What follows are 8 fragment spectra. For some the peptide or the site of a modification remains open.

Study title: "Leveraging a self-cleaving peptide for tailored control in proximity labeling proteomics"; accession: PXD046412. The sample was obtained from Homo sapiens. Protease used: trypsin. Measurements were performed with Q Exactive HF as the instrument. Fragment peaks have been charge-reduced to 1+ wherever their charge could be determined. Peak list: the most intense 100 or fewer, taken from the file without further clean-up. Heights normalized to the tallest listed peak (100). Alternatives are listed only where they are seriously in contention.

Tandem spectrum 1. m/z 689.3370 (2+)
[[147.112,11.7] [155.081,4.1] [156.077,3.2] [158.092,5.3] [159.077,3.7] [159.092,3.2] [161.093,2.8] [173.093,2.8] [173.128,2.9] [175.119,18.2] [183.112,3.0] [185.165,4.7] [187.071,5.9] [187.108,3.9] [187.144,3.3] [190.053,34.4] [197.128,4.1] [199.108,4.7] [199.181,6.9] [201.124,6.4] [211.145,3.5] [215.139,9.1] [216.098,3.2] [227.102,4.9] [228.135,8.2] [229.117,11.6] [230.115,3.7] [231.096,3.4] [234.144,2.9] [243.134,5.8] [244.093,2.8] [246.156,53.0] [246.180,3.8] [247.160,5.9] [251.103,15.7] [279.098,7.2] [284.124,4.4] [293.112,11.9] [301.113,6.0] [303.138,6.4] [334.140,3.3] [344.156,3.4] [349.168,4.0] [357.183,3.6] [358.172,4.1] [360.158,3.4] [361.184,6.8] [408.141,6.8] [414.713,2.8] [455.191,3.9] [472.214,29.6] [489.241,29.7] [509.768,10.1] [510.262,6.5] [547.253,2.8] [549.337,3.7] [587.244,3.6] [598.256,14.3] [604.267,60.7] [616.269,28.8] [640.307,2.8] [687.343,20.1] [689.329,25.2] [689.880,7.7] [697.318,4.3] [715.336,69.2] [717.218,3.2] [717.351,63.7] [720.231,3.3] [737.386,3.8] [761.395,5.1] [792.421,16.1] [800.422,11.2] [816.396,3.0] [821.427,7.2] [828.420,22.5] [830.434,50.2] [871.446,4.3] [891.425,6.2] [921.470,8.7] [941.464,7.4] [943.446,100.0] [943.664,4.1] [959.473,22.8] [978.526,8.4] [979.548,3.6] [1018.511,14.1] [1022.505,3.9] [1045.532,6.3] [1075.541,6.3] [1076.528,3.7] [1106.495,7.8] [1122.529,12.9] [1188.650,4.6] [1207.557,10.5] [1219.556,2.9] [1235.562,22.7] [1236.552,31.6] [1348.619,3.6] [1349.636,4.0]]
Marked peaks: 147.112 is y1 | 190.053 is b1 | 246.180 is y2 | 303.138 is b2 | 360.158 is b3 | 509.768 is y10(2+) | 549.337 is y5 | 792.421 is y8 | 921.470 is y9 | 1018.511 is y10 | 1075.541 is y11
Peptide: [Acetyl]-M[Oxidation]LGPEGGEGFVVK, good, 90%
Calculated monoisotopic mass: 1376.6646 Da
Share of listed intensity explained: 10%
Backbone bonds with an ion: 8 of 12
Protein match: Heterogeneous nuclear ribonucleoprotein F (HNRNPF, P52597)

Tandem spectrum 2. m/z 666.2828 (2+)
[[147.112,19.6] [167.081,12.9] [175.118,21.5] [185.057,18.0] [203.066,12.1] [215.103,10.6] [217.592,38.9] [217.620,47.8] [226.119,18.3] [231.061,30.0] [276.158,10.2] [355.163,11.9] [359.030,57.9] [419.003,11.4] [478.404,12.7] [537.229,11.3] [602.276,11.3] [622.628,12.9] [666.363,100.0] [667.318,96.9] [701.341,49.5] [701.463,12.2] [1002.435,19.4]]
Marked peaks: 147.112 is y1 | 203.066 is a2 | 231.061 is b2 | 276.158 is y2 | 355.163 is int(EPQ) | 701.341 is y6 | 1002.435 is y9
Peptide: DDVDGEPQEAEK, good, 90%
Calculated monoisotopic mass: 1330.5525 Da
Share of listed intensity explained: 24%
Backbone bonds with an ion: 5 of 11
Protein match: DNA excision repair protein ERCC-5 (ERCC5, P28715)

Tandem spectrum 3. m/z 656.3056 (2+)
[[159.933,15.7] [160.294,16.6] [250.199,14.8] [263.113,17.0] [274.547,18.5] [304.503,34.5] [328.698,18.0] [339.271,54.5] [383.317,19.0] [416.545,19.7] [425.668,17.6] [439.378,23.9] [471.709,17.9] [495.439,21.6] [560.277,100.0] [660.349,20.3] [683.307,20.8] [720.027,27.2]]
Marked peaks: 660.349 is y5
Peptide: QHQEEEEARR, tentative, 60%

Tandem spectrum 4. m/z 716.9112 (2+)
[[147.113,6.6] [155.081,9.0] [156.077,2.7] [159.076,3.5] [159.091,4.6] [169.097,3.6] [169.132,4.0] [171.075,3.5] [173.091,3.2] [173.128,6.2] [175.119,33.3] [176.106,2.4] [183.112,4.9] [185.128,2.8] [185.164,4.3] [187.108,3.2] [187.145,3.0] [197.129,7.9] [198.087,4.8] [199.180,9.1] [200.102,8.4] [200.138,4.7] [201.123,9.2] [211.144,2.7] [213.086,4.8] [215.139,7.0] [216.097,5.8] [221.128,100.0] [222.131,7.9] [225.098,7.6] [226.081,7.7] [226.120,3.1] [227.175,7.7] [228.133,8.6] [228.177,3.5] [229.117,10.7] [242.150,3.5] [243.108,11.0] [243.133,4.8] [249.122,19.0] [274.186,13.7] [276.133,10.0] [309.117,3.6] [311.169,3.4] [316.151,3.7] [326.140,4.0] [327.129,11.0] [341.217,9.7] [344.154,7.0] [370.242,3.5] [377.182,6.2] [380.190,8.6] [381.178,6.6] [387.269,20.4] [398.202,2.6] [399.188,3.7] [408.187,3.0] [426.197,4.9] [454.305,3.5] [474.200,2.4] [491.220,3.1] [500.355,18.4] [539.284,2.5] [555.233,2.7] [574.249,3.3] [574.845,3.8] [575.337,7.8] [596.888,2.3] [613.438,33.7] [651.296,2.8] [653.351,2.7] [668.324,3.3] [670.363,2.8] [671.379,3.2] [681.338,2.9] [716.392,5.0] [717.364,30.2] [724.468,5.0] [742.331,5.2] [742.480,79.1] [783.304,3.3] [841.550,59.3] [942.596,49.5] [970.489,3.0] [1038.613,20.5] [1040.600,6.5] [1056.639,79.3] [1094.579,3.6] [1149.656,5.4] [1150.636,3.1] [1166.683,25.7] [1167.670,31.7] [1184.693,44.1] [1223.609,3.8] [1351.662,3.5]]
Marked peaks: 173.128 is int(TV-CO) | 175.119 is y1 | 183.112 is int(TV-H2O) | 198.087 is int(NT-H2O) | 199.180 is int(LI-CO) | 201.123 is int(TV) | 215.139 is int(EL-CO) | 216.097 is int(NT) | 221.128 is a2 | 222.131 is a2 M+1 | 227.175 is int(LI) | 229.117 is int(VE) | 243.108 is int(QN) | 243.133 is int(EL) | 249.122 is b2 | 274.186 is y2 | 276.133 is int(FQ) | 344.154 is int(QNT) | 370.242 is y3-NH3 | 377.182 is b3 | 387.269 is y3 | 474.200 is b4-NH3 | 491.220 is b4 | 500.355 is y4 | 613.438 is y5 | 724.468 is y6-H2O | 742.480 is y6 | 841.550 is y7 | 942.596 is y8 | 1056.639 is y9 | 1166.683 is y10-H2O | 1167.670 is y10-NH3 | 1184.693 is y10
Peptide: TFQNTVELIIVR, firm, 99%
Calculated monoisotopic mass: 1431.8086 Da
Share of listed intensity explained: 70%
Backbone bonds with an ion: 10 of 11
Protein match: Erbin (ERBIN, Q96RT1)

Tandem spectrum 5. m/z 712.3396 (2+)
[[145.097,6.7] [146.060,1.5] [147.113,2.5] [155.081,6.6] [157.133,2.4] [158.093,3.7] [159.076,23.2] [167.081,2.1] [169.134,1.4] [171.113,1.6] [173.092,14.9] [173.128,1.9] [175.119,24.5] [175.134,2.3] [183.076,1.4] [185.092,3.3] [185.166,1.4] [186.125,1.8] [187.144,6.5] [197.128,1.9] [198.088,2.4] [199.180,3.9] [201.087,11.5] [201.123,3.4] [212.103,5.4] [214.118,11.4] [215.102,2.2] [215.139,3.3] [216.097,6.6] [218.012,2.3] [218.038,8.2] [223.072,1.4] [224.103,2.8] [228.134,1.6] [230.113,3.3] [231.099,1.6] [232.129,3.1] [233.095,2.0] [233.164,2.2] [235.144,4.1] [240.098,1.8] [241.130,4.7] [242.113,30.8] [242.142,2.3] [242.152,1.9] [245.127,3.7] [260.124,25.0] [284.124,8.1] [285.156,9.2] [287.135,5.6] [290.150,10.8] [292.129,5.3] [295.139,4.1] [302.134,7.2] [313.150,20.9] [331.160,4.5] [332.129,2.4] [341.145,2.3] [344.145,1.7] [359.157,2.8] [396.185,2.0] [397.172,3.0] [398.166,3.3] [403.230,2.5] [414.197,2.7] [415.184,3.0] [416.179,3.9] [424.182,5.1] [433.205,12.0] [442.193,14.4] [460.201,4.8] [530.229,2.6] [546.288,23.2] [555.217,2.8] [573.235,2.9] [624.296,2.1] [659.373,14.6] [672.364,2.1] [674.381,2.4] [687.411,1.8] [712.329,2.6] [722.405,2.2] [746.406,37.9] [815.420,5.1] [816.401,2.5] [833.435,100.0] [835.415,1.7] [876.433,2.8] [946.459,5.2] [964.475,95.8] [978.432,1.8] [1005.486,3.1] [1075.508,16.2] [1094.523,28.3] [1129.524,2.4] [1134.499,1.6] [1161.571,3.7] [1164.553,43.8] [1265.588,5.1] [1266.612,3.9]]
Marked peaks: 145.097 is int(TA-CO) | 155.081 is int(TA-H2O) | 158.093 is y1-NH3 | 159.076 is b2 | 173.092 is int(TA) | 173.128 is int(SI-CO) | 175.119 is y1 | 183.076 is int(AE-H2O) | 201.087 is int(AE) | 201.123 is int(SI) | 212.103 is int(GTA-H2O) | 230.113 is int(GTA) | 232.129 is a3 | 242.113 is b3-H2O | 260.124 is b3 | 284.124 is int(TAE-H2O) | 287.135 is y2-NH3 | 302.134 is int(TAE) | 313.150 is b4-H2O | 331.160 is b4 | 332.129 is int(AEM) | 359.157 is int(GTAE) | 416.179 is y3-NH3 | 433.205 is y3 | 442.193 is b5-H2O | 460.201 is b5 | 546.288 is y4 | 573.235 is b6-H2O | 624.296 is y11-H2O(2+) | 659.373 is y5 | 746.406 is y6 | 815.420 is y7-H2O | 816.401 is y7-NH3 | 833.435 is y7 | 946.459 is y8-H2O | 964.475 is y8 | 1075.508 is y9-H2O | 1164.553 is y10
Peptide: TGTAEMSSILEER, firm, 99%
Calculated monoisotopic mass: 1422.6661 Da
Share of listed intensity explained: 73%
Backbone bonds with an ion: 10 of 12
Protein match: ATP synthase F(1) complex subunit alpha, mitochondrial (ATP5F1A, P25705)

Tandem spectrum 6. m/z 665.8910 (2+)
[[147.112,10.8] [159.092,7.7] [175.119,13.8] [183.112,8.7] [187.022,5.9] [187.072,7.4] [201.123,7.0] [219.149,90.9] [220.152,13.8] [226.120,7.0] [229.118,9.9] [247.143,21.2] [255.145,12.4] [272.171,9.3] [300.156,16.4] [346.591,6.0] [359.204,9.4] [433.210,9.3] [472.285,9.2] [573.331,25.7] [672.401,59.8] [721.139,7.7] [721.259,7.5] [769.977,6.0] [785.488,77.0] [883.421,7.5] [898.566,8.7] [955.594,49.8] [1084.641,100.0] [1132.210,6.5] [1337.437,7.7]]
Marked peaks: 175.119 is y1 | 183.112 is int(VT-H2O) | 187.072 is int(EG) | 201.123 is int(VT) | 219.149 is a2 | 220.152 is a2 M+1 | 229.118 is int(VE) | 247.143 is b2 | 255.145 is y2-NH3 | 272.171 is y2 | 300.156 is int(EGL) | 359.204 is y3 | 433.210 is b4 | 472.285 is y4 | 573.331 is y5 | 672.401 is y6 | 785.488 is y7 | 898.566 is y8 | 955.594 is y9 | 1084.641 is y10
Peptide: FVEGLIVTLSPR, firm, 99%
Calculated monoisotopic mass: 1329.7656 Da
Share of listed intensity explained: 87%
Backbone bonds with an ion: 10 of 11
Protein match: Symplekin (SYMPK, Q92797)

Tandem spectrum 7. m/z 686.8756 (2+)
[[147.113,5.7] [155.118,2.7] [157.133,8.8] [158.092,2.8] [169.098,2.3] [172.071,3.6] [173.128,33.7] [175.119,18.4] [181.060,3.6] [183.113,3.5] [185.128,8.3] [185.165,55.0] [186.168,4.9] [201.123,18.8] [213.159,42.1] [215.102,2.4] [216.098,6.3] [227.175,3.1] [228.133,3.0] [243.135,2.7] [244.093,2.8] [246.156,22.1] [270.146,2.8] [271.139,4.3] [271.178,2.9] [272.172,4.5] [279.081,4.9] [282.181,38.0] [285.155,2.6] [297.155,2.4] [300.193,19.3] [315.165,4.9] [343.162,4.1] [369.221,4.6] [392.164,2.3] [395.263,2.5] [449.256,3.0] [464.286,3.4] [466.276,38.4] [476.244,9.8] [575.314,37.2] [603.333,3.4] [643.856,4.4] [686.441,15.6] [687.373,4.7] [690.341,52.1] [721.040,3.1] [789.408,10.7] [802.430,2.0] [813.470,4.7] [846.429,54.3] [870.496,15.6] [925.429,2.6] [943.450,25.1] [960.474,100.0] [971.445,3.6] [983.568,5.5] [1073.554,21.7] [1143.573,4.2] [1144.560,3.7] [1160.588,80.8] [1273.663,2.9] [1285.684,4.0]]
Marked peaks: 158.092 is y1-NH3 | 172.071 is int(NG) | 173.128 is int(LS-CO) | 175.119 is y1 | 183.113 is int(LS-H2O) | 185.165 is a2 | 186.168 is a2 M+1 | 201.123 is int(LS) | 213.159 is b2 | 215.102 is int(VD) | 228.133 is int(IN) | 246.156 is y2 | 271.139 is int(NGV) | 282.181 is b3-H2O | 285.155 is int(ING) | 297.155 is int(SIN-H2O) | 300.193 is b3 | 315.165 is int(SIN) | 395.263 is b4-H2O | 476.244 is y4 | 575.314 is y5 | 690.341 is y6 | 789.408 is y7 | 846.429 is y8 | 943.450 is y9-NH3 | 960.474 is y9 | 1073.554 is y10 | 1143.573 is y11-NH3 | 1160.588 is y11 | 1273.663 is y12
Peptide: VLSINGVDVTEAR, firm, 99%
Calculated monoisotopic mass: 1371.7358 Da
Share of listed intensity explained: 78%
Backbone bonds with an ion: 11 of 12
Protein match: Protein scribble homolog (SCRIB, Q14160)

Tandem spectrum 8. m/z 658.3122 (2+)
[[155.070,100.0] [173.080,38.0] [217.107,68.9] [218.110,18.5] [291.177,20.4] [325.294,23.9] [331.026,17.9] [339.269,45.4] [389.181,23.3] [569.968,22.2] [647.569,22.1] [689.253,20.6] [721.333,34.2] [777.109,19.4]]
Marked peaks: 389.181 is b3
Peptide: EMKSFSEDKSK, tentative, 60%